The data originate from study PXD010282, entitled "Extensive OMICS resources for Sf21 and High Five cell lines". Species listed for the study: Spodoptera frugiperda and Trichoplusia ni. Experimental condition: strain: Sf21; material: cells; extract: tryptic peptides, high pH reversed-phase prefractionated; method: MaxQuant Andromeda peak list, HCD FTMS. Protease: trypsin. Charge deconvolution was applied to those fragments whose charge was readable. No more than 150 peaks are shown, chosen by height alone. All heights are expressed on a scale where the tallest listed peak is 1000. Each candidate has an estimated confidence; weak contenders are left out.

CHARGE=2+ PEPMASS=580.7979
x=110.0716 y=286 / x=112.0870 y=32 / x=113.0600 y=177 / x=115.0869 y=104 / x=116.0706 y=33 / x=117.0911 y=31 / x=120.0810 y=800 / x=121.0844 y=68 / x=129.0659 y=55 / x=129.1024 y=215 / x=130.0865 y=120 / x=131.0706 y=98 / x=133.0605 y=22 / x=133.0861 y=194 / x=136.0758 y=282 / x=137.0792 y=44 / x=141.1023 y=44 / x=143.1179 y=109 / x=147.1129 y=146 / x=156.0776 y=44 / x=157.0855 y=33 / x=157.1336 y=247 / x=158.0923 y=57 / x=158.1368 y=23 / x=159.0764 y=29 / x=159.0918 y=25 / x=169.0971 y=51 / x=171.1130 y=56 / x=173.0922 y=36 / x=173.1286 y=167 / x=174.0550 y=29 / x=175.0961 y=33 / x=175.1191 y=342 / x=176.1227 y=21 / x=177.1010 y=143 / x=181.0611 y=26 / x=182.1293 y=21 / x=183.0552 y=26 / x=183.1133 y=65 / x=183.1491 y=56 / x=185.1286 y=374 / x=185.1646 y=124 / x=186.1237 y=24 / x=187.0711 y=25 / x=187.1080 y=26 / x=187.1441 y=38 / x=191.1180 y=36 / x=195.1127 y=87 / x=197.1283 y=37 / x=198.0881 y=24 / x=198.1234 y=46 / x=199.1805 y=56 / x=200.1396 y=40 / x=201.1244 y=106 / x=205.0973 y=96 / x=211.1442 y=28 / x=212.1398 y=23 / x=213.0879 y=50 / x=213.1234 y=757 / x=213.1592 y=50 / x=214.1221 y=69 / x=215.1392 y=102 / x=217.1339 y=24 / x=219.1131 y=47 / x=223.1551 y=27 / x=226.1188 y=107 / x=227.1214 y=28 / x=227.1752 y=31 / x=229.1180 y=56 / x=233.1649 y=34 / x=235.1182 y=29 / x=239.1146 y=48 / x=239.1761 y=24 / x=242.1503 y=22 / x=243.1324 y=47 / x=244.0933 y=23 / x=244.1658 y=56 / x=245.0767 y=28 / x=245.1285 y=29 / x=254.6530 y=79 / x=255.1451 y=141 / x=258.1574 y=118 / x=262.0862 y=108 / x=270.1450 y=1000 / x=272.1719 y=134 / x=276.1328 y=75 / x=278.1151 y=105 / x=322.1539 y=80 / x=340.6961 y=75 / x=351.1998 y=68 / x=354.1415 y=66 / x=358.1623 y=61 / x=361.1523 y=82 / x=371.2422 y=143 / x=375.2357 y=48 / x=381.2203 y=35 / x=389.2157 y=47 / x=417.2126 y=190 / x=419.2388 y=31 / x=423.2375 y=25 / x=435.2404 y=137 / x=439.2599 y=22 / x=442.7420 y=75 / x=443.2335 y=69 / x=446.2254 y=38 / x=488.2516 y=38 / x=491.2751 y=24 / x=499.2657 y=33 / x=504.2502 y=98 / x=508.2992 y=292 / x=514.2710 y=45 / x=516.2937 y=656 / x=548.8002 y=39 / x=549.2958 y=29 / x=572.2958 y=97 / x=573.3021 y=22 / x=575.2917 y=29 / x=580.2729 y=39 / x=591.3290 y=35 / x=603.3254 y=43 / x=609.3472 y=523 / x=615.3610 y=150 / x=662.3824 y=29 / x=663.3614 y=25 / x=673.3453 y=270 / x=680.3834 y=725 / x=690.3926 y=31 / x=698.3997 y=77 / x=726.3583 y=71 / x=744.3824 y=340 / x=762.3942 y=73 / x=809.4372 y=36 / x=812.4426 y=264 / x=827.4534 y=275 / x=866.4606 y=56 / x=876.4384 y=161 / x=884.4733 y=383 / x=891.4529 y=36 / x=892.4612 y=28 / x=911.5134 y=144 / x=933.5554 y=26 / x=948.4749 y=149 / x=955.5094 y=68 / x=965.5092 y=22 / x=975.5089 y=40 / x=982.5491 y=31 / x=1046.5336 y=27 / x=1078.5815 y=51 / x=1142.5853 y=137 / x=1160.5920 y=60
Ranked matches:
1) (fo)-IAGFATHLM(ox)R: 85%
Mods: formylation on the N-terminus and oxidation on M9
Calculated monoisotopic mass: 1159.5808 Da
Error: +0.4 ppm
Intensity explained: 50%
Observed mass: 1159.581 Da
Ion assignments:
- 110.0716: immonium H
- 112.0870: immonium R-NH3
- 120.0810: immonium F
- 121.0844: immonium F 13C
- 158.0923: y1-NH3
- 175.1191: y1
- 176.1227: y1 13C
- 185.1286: a2
- 195.1127: b2-H2O
- 213.1234: b2
- 242.1503: a3
- 258.1574: y2-CH4SO
- 270.1450: b3
- 276.1328: int(AGF)
- 322.1539: y2
- 371.2422: y3-CH4SO
- 389.2157: a4
- 417.2126: b4
- 423.2375: int(ATHL)
- 435.2404: y3
- 446.2254: y7++
- 488.2516: b5
- 508.2992: y4-CH4SO
- 548.8002: prec-CH4SO++
- 572.2958: y4
- 573.3021: y4 13C
- 609.3472: y5-CH4SO
- 673.3453: y5
- 680.3834: y6-CH4SO
- 726.3583: b7
- 744.3824: y6
- 827.4534: y7-CH4SO
- 884.4733: y8-CH4SO
- 891.4529: y7
- 892.4612: y7 13C
- 948.4749: y8
- 955.5094: y9-CH4SO
- 1160.5920: prec